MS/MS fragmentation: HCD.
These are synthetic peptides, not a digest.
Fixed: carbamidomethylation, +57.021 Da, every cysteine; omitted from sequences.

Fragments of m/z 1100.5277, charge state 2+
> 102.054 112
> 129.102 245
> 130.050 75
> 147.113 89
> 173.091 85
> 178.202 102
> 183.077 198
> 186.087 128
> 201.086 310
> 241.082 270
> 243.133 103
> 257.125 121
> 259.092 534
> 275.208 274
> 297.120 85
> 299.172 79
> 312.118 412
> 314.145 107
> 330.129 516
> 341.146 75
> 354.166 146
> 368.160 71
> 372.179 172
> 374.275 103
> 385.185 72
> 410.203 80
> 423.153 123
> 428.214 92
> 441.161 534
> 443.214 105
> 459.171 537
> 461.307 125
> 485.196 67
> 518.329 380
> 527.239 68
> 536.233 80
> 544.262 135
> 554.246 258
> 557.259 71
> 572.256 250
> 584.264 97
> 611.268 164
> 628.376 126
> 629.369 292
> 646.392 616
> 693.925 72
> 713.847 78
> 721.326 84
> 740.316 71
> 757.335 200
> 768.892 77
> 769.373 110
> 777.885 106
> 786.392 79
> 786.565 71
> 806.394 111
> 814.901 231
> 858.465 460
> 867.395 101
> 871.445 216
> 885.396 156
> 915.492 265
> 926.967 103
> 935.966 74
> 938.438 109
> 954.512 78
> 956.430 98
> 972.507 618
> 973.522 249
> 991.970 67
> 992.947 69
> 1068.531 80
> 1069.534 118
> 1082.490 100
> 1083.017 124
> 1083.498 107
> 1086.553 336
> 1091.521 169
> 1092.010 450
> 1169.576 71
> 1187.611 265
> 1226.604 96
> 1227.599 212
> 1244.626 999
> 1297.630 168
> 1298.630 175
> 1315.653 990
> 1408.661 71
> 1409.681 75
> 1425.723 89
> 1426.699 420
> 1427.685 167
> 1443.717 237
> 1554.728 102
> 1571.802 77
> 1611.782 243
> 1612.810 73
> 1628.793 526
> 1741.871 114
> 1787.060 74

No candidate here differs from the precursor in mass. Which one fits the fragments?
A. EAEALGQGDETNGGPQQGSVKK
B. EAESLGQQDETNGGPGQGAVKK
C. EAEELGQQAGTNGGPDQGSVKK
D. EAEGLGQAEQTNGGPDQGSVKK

Choice C, EAEELGQQAGTNGGPDQGSVKK. Matched b and y ions per candidate: 9 for A, 6 for B, 26 for C and 17 for D.

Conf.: secure, 99%
Peak annotations:
- y1, 147.113
- y2, 275.208
- y3, 374.275
- y4, 461.307
- y5, 518.329
- y6, 646.392
- y8, 858.465
- y9, 915.492
- y10, 972.507
- y11, 1086.553
- y13, 1244.626
- y14, 1315.653
- y15, 1443.717
- y16 2+, 786.392
- y17, 1628.793
- y17 2+, 814.901
- y18, 1741.871
- y18 2+, 871.445
- y19 2+, 935.966
- b2, 201.086
- b3, 330.129
- b4, 459.171
- b5, 572.256
- b7, 757.335
- b8, 885.396
- b9, 956.430
- y1-H2O, 129.102
- y6-H2O, 628.376
- y11-NH3, 1069.534
- y13-H2O, 1226.604
- y13-NH3, 1227.599
- y14-NH3, 1298.630
- y15-NH3, 1426.699
- y15-NH3 2+, 713.847
- y16-NH3 2+, 777.885
- y17-NH3, 1611.782
- y17-NH3 2+, 806.394
- y19-H2O 2+, 926.967
- y20-NH3 2+, 991.970
- b2-H2O, 183.077
- b3-H2O, 312.118
- b4-H2O, 441.161
- b5-H2O, 554.246
- b6-H2O, 611.268
- b7-NH3, 740.316
- a1, 102.054
- a2, 173.091
- a5, 544.262
- parent-H2O 2+, 1091.521
- parent-NH3 2+, 1092.010
- int GQ, 186.087
- int EE-H2O, 241.082
- int EL, 243.133
- int QQ, 257.125
- int EE, 259.092
- int LGQ, 299.172
- int GQQ, 314.145
- int PDQ, 341.146
- int GQQA, 385.185
- int ELGQ, 428.214
- int AEEL, 443.214
- int PDQGS, 485.196
- int PDQGSV, 584.264